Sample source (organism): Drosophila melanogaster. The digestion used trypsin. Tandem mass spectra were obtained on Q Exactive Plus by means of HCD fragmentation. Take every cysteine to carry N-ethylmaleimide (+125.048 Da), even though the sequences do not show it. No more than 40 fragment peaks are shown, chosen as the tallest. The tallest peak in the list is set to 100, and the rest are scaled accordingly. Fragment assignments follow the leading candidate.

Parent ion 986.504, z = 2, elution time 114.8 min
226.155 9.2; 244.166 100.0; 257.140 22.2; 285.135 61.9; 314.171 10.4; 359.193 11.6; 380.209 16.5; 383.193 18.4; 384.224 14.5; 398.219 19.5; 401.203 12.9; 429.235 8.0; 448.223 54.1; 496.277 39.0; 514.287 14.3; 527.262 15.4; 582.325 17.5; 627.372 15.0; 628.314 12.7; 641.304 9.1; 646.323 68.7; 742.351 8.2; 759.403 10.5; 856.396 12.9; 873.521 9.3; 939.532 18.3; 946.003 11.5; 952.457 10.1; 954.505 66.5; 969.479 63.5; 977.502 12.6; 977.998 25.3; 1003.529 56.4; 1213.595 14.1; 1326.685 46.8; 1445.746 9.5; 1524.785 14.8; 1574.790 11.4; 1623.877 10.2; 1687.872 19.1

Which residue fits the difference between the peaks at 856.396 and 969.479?
The step is 113.083; leucine or isoleucine (L/I) has residue mass 113.084 and matches it.

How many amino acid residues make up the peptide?
Its length is 17 residues.

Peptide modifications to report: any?
Yes, it has oxidation on M15.

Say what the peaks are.
448.22 → y4
646.32 → y6
759.40 → y7
1003.53 → y9
1445.75 → y13
1574.79 → y14
1687.87 → y15
285.14 → b2
398.22 → b3
527.26 → b4
641.30 → b5
742.35 → b6
856.40 → b7
969.48 → b8
1213.60 → b10
1326.69 → b11
1524.79 → b13
384.22 → y4-CH4SO
582.33 → y6-CH4SO
628.31 → y6-H2O
939.53 → y9-CH4SO
1623.88 → y15-CH4SO
380.21 → b3-H2O
952.46 → b8-NH3
257.14 → a2
954.51 → parent-CH4SO 2+
977.50 → parent-H2O 2+
978.00 → parent-NH3 2+

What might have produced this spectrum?
  HFIENTNLPFLPTPM(+15.99)GK | 0.99

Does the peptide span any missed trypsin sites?
None were missed.

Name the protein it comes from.
2-hydroxyacyl-CoA lyase (Hacl, Q7K3B7), residues 225 to 241.

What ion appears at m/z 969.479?
mz=969.479; ion=b8; description=the first 8 residues (HFIENTNL), charge 1+

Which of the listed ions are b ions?
b2, b3, b4, b5, b6, b7, b8, b10, b11 and b13.